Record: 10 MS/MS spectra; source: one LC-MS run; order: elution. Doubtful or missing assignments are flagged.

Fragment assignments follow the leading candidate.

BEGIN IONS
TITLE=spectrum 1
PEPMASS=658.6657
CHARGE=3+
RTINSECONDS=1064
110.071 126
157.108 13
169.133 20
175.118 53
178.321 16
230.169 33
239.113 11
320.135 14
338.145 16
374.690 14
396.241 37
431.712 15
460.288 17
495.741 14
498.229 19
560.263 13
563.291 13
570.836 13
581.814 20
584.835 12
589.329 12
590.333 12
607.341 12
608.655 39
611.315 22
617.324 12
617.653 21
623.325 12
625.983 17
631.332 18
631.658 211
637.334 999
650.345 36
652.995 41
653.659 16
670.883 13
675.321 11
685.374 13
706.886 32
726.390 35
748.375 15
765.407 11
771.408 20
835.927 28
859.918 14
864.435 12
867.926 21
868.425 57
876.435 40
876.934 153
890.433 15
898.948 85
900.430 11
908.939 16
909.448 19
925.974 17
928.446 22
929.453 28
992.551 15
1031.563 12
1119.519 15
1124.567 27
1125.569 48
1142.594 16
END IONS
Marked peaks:
175.118: y1
396.241: y4(2+)
581.814: y7(2+)
650.345: y8(2+)
706.886: y9(2+)
771.408: y10(2+)
835.927: y11(2+)
909.448: y12(2+)
675.321: b5
900.430: b12(2+)
157.108: y1-H2O
1031.563: y6-NH3
498.229: b4-CH4SO
611.315: b5-CH4SO
748.375: b6-CH4SO
1119.519: b9-CH4SO
637.334: precursor-CH4SO(3+)
652.995: precursor-NH3(3+)
110.071: imm. H
230.169: intact tag
Possible sequences: {"RM(ox)EELHNQEMQK(tmt)R": "90%"}

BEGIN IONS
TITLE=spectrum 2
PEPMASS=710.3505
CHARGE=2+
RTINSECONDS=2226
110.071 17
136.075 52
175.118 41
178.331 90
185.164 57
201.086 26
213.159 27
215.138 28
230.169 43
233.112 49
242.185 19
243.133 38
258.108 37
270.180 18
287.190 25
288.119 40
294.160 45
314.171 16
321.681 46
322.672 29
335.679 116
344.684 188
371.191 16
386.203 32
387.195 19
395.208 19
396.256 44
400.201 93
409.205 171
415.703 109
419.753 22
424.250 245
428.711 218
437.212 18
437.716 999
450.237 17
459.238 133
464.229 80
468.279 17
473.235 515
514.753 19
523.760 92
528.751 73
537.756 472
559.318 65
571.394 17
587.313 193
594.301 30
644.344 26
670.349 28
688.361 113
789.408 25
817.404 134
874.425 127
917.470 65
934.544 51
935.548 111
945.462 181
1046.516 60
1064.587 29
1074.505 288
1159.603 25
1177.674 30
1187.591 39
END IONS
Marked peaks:
233.112: y2
287.190: b1
424.250: b2
587.313: b3
688.361: b4
817.404: b5
409.205: b5(2+)
874.425: b6
437.716: b6(2+)
945.462: b7
473.235: b7(2+)
1074.505: b8
537.756: b8(2+)
1187.591: b9
594.301: b9(2+)
670.349: b4-H2O
400.201: b5-H2O(2+)
428.711: b6-H2O(2+)
464.229: b7-H2O(2+)
528.751: b8-H2O(2+)
396.256: a2
559.318: a3
789.408: a5
917.470: a7
1046.516: a8
185.164: int(LV-CO)
201.086: int(AE)
213.159: int(LV)
215.138: int(EL-CO)
243.133: int(EL)
258.108: int(EGA)
288.119: int(TEG)
314.171: int(AEL)
371.191: int(GAEL)
110.071: imm. H
136.075: imm. Y
230.169: intact tag
Possible sequences: {"(tmt)-GHYTEGAELVD": "99%"}

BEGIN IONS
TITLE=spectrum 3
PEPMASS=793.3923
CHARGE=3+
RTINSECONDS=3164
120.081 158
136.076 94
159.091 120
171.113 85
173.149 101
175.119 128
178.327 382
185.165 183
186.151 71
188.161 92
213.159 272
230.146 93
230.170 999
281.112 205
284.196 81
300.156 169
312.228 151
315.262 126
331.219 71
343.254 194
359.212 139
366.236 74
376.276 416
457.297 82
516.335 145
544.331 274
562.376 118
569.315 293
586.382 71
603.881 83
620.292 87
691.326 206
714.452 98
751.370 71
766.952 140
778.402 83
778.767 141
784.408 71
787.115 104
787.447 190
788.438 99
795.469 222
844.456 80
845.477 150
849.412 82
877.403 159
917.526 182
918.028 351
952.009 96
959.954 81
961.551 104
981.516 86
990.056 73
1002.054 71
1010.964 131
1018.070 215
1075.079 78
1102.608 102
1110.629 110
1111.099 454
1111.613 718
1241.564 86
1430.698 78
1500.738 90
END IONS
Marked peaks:
376.276: y1
366.236: y4(2+)
569.315: y7(2+)
1500.738: y10
359.212: b1
620.292: b3
691.326: b4
877.403: b5
586.382: y3-NH3
714.452: y4-NH3
331.219: a1
849.412: a5
120.081: imm. F
136.076: imm. Y
159.091: imm. W
230.170: intact tag
Possible sequences: {"(tmt)-ETC(cam)AWFTDNYEQARK(tmt) at M+1": "98%"}

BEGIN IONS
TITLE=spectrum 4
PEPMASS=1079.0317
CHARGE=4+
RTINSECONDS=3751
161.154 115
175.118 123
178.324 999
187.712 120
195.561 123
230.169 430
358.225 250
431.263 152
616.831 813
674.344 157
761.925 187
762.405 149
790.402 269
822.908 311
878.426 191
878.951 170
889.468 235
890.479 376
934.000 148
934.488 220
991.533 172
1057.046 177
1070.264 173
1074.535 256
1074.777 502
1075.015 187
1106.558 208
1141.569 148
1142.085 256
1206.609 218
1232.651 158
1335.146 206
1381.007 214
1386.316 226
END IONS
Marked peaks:
175.118: y1
431.263: y5(2+)
1232.651: y9
616.831: y9(2+)
674.344: y10(2+)
822.908: y13(2+)
358.225: b1
790.402: b5
889.468: b6
761.925: b9(2+)
890.479: b11(2+)
934.000: b12(2+)
1141.569: b16(2+)
878.426: y14-NH3(2+)
762.405: a5
1074.535: precursor-NH3(4+)
230.169: intact tag
1074.777: precursor-NH3(4+) isotope
Possible sequences: {"(tmt)-QTMAEVFEK(tmt)EQSIC(cam)AAEEQPAEDGQGETNK(tmt)NR at M+1": "85%"}

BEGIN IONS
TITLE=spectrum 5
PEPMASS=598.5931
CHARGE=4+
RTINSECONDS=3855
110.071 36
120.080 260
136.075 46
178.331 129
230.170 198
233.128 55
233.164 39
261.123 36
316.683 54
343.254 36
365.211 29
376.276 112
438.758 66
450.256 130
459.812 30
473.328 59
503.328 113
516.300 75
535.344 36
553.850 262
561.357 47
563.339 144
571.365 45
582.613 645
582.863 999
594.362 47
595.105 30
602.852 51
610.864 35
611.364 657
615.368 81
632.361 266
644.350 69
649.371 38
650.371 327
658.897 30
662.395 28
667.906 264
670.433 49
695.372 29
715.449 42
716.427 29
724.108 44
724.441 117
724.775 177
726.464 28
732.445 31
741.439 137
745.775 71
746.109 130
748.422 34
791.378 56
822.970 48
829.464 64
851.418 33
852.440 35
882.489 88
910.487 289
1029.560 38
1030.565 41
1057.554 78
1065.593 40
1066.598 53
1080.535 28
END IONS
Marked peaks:
376.276: y1
561.357: y3
459.812: y4(2+)
503.328: y5(2+)
553.850: y6(2+)
611.364: y7(2+)
667.906: y8(2+)
741.439: y9(2+)
822.970: y10(2+)
450.256: b2
563.339: b3
650.371: b4
910.487: b6
1057.554: b7
602.852: y7-NH3(2+)
658.897: y8-H2O(2+)
632.361: b4-H2O
535.344: a3
882.489: a6
1029.560: a7
233.128: int(PY-CO)
261.123: int(PY)
120.080: imm. F
136.075: imm. Y
230.170: intact tag
1030.565: a7 isotope
Possible sequences: {"(tmt)-GYISPYFIN(deam)TSK(tmt)GQK(tmt)": "99%"}

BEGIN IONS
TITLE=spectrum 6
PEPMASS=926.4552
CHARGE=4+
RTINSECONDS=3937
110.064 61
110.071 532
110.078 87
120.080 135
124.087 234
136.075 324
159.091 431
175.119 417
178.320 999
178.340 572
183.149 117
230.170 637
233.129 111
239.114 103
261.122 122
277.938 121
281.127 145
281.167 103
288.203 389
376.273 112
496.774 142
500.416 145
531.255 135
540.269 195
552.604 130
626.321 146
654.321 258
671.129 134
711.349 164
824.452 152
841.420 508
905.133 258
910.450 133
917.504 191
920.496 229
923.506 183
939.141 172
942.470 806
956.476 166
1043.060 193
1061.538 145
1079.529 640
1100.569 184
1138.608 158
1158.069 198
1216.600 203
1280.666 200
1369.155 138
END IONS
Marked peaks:
175.119: y1
288.203: y2
841.420: y6
942.470: y7
1079.529: y8
540.269: y8(2+)
1216.600: y9
261.122: b2
923.506: b8
1138.608: b10
531.255: y8-H2O(2+)
654.321: b11-NH3(2+)
711.349: b12-H2O(2+)
233.129: a2
239.114: int(HT)
110.071: imm. H
120.080: imm. F
136.075: imm. Y
159.091: imm. W
230.170: intact tag
Possible sequences: {"YPIEHGIITNWDDM(ox)EK(tmt)IWHHTFYNELR": "80%"}

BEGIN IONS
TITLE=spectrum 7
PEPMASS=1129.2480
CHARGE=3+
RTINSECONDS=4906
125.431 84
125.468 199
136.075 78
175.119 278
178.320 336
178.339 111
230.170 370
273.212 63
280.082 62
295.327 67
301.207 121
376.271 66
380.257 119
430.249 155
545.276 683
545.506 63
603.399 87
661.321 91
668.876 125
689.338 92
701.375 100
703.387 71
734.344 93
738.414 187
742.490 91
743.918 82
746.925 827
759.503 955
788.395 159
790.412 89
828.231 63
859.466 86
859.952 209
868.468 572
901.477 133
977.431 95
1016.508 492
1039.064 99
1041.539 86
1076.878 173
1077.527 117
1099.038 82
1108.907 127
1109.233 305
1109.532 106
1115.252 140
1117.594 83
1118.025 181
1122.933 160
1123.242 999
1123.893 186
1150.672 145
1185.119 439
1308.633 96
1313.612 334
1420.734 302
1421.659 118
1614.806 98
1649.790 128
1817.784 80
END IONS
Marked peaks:
175.119: y1
759.503: y5
380.257: y5(2+)
1150.672: y8
746.925: y11(2+)
868.468: y13(2+)
1039.064: y16(2+)
1185.119: y18(2+)
1420.734: y23(2+)
301.207: b1
430.249: b2
545.276: b3
788.395: b6
901.477: b7
1016.508: b8
1118.025: b18(2+)
1313.612: b21(2+)
738.414: y11-NH3(2+)
859.466: y13-H2O(2+)
859.952: y13-NH3(2+)
1109.532: b18-NH3(2+)
273.212: a1
1123.242: precursor-NH3(3+)
136.075: imm. Y
230.170: intact tag
Possible sequences: {"(tmt)-AEDGSVIDYELIDQDARDLYDAGVK(tmt)R at M+1": "99%"}

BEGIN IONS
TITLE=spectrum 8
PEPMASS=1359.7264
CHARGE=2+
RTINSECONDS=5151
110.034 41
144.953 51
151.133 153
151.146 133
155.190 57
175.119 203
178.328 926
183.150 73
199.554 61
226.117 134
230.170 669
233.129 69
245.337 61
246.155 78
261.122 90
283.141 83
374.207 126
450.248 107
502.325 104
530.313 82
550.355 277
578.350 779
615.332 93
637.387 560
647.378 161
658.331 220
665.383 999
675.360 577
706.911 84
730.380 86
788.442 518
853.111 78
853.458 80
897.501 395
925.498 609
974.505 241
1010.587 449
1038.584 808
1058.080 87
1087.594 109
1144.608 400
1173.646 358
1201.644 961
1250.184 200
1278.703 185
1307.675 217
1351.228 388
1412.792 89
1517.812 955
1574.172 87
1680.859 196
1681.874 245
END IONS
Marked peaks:
175.119: y1
246.155: y2
450.248: y4
675.360: y6
788.442: y7
974.505: y9
1087.594: y10
1144.608: y11
1307.675: y12
1517.812: y14
1680.859: y15
578.350: b3
665.383: b4
925.498: b6
1038.584: b7
1201.644: b8
658.331: y6-NH3
647.378: b4-H2O
550.355: a3
637.387: a4
897.501: a6
1010.587: a7
1173.646: a8
1351.228: precursor-NH3(2+)
226.117: int(PQ)
233.129: int(PY-CO)
261.122: int(PY)
283.141: int(PQG)
374.207: int(PYL)
230.170: intact tag
1681.874: y15 isotope
Possible sequences: {"YGK(tmt)SPYLYPLYGLGELPQGFAR": "99%"}

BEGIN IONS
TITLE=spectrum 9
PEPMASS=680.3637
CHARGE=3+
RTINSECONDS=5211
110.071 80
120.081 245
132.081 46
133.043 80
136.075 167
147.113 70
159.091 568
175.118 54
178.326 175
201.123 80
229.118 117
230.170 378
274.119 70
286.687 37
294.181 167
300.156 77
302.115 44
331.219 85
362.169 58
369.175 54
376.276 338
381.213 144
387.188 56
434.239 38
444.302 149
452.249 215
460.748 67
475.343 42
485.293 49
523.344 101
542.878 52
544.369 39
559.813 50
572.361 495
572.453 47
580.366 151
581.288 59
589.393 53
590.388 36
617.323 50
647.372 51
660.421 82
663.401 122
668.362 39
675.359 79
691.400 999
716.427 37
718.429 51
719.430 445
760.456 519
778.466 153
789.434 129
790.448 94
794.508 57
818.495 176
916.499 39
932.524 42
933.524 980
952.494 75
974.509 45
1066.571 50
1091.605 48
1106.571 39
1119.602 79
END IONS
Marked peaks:
376.276: y1
523.344: y2
580.366: y3
663.401: y4
760.456: y5
460.748: y6(2+)
1106.571: y7
331.219: b1
444.302: b2
572.361: b3
719.430: b4
818.495: b5
933.524: b6
1119.602: b7
916.499: b6-NH3
544.369: a3
1091.605: a7
274.119: int(DW-CO)
302.115: int(DW)
362.169: int(FVD)
120.081: imm. F
133.043: imm. C(cam)
159.091: imm. W
230.170: intact tag
Possible sequences: {"(tmt)-TIQFVDWC(cam)PT(-h2o)GFK(tmt)": "90%"}

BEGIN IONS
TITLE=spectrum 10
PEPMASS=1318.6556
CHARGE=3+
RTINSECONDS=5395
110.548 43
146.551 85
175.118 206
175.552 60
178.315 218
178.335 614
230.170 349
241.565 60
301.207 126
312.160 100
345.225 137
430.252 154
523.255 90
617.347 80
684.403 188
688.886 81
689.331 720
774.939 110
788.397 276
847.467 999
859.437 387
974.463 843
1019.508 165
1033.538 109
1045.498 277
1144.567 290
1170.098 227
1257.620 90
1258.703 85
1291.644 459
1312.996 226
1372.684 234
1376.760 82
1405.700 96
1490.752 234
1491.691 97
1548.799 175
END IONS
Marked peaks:
175.118: y1
345.225: y3
684.403: y6
847.467: y7
1019.508: y9
1376.760: y10
688.886: y10(2+)
774.939: y12(2+)
1033.538: y17(2+)
1170.098: y19(2+)
1291.644: y22(2+)
1405.700: y24(2+)
1490.752: y26(2+)
301.207: b1
430.252: b2
689.331: b5
788.397: b6
859.437: b7
974.463: b8
1045.498: b9
1144.567: b10
1372.684: b12
230.170: intact tag
Possible sequences: {"(tmt)-AEGSDVAN(deam)AVLDGADC(cam)IMLSGETAK(tmt)GDYPLEAVR": "99%"}

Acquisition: Organism(s): Homo sapiens. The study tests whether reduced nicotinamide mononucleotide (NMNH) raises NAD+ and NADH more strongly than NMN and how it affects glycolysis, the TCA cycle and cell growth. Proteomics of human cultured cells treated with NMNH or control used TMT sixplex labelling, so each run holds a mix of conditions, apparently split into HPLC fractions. The sample: material: cultured cells. Cleaved with trypsin. The mass spectrometer used was Orbitrap Fusion Lumos, with HCD as the fragmentation method.